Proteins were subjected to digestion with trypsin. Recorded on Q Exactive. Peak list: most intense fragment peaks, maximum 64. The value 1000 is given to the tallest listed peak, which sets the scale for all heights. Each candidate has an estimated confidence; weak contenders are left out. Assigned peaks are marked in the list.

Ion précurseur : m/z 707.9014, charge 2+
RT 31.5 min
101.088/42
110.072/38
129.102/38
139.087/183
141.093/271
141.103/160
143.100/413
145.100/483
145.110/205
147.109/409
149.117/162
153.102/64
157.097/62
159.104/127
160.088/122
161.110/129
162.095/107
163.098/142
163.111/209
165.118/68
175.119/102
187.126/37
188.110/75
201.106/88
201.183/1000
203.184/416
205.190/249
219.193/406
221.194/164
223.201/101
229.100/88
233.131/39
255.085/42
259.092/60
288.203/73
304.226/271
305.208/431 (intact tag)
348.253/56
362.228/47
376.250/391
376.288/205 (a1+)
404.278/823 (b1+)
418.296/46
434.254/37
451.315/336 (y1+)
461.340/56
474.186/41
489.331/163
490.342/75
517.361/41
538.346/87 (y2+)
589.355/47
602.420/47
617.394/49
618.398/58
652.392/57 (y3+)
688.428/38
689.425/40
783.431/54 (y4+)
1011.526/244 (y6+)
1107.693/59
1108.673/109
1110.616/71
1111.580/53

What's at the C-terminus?
It is lysine (K).

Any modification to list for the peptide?
Yes, record an iTRAQ 8-plex tag on the N-terminus and an iTRAQ 8-plex tag on K7.

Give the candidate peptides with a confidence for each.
{"(itraq8)-VPMMNSK(itraq8)": 0.95}

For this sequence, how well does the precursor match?
m/z calculated: 707.9040. Resulting error: -3.6 ppm.